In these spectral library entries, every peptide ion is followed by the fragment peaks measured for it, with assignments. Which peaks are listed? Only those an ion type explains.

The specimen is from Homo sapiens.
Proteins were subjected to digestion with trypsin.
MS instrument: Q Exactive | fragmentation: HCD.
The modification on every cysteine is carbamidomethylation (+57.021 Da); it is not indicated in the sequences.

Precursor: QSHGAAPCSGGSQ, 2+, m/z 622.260
101.0712 / 11 a1
110.0715 / 26 imm H
117.0667 / 3 SG-CO internal
130.0500 / 52 y1-NH3
145.0608 / 13 SG internal
147.0764 / 100 y1
167.0932 / 10 HG-CO internal
195.0871 / 4 HG internal
199.0715 / 11 b2-NH3
202.0823 / 8 SGG internal
216.0977 / 14 b2
217.0819 / 13 y2-NH3
225.0978 / 12 SH internal
230.0962 / 4 PC-CO internal
234.1085 / 46 y2
258.0912 / 9 PC internal
266.1226 / 3 HGA internal
273.1193 / 12 y3-H2O
291.1303 / 7 y3
330.1405 / 8 y4-H2O
335.1472 / 4 b3-H2O
337.1634 / 7 HGAA internal
353.1545 / 4 b3
410.1756 / 3 b4
417.1711 / 7 y5-H2O
435.1814 / 3 y5
463.2059 / 7 b5-H2O
464.1884 / 18 b5-NH3
481.2154 / 11 b5
524.2582 / 8 a6
534.2439 / 17 b6-H2O
535.2261 / 27 b6-NH3
546.1993 / 3 PCSGGS internal
549.2278 / 3 b12^2
552.2532 / 44 b6
674.2516 / 7 y7-H2O
692.2692 / 23 y7
763.3109 / 3 y8
792.3103 / 3 b8-NH3
809.3315 / 8 b8
993.3721 / 3 b11-NH3
1010.4054 / 8 b11
1097.4243 / 4 b12
How sure: 99%

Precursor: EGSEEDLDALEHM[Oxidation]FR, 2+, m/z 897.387
102.0554 / 53 a1
120.0812 / 28 imm F
169.0610 / 31 b2-H2O
175.1192 / 84 y1
187.0714 / 37 b2
256.0932 / 51 b3-H2O
274.1034 / 41 b3
296.1614 / 25 ALE-H2O internal
314.1724 / 63 ALE internal
322.1875 / 41 y2
385.1349 / 53 b4-H2O
403.1490 / 28 b4
405.2255 / 15 y3-CH4SO
469.2242 / 49 y3
514.1782 / 42 b5-H2O
542.2828 / 61 y4-CH4SO
606.2812 / 100 y4
629.2042 / 69 b6-H2O
647.2155 / 28 b6
671.3298 / 56 y5-CH4SO
735.3214 / 77 y5
848.4095 / 54 y6
855.4532 / 60 y7-CH4SO
865.3834 / 39 parent-CH4SO^2
888.3796 / 64 parent-H2O^2
919.4465 / 73 y7
970.4775 / 75 y8-CH4SO
1034.4768 / 81 y8
1198.5916 / 56 y10-CH4SO
1262.5844 / 48 y10
1391.6141 / 25 y11
How sure: 99%

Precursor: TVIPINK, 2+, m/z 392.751
129.1023 / 13 y1-H2O
130.0863 / 2 y1-NH3
147.1128 / 4 y1
173.1285 / 100 a2
183.1138 / 2 b2-H2O
183.1492 / 10 IP-CO internal
201.1235 / 41 b2
211.1443 / 11 IP internal
236.1503 / 3 y4^2
243.1452 / 3 y2-H2O
244.1291 / 5 y2-NH3
261.1558 / 30 y2
314.2069 / 1 b3
324.2290 / 2 IPI internal
325.1873 / 7 PIN internal
374.2403 / 5 y3
438.2730 / 2 IPIN internal
453.2820 / 2 y4-H2O
454.2663 / 2 y4-NH3
471.2928 / 38 y4
567.3509 / 1 y5-NH3
584.3771 / 22 y5
How sure: 95%

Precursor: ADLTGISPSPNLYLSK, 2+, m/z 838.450
129.1026 / 13 y1-H2O
136.0758 / 6 imm Y
143.1180 / 10 GI-CO internal
147.1127 / 13 y1
159.0769 / 11 a2
171.1128 / 8 GI internal
185.0918 / 8 SP internal
187.0719 / 9 b2
187.1442 / 6 LT-CO internal
197.1290 / 7 LT-H2O internal
201.1234 / 9 IS internal
212.1030 / 11 PN internal
215.1392 / 19 LT internal
234.1450 / 20 y2
258.1445 / 9 GIS internal
272.1604 / 22 a3
300.1554 / 24 b3
312.1549 / 8 DLT-H2O internal
325.1870 / 12 PNL internal
330.1666 / 7 DLT internal
347.2292 / 13 y3
359.1928 / 7 TGIS internal
369.1779 / 8 SPSP internal
383.1935 / 11 b4-H2O
387.1872 / 7 DLTG internal
401.2030 / 19 b4
412.2200 / 13 SPNL internal
430.2311 / 11 a5
440.2133 / 29 b5-H2O
458.2246 / 36 b5
488.2477 / 6 PNLY internal
509.2697 / 7 PSPNL internal
510.2927 / 18 y4
543.3173 / 12 a6
553.3000 / 11 y10^2
571.3105 / 15 b6
640.3295 / 6 b7-H2O
658.3402 / 11 b7
672.3334 / 7 PSPNLY internal
834.4747 / 26 y7
921.5036 / 11 y8
1018.5573 / 89 y9
1105.5903 / 100 y10
1218.6691 / 9 y11
1275.7008 / 28 y12
1376.7422 / 8 y13
How sure: 99%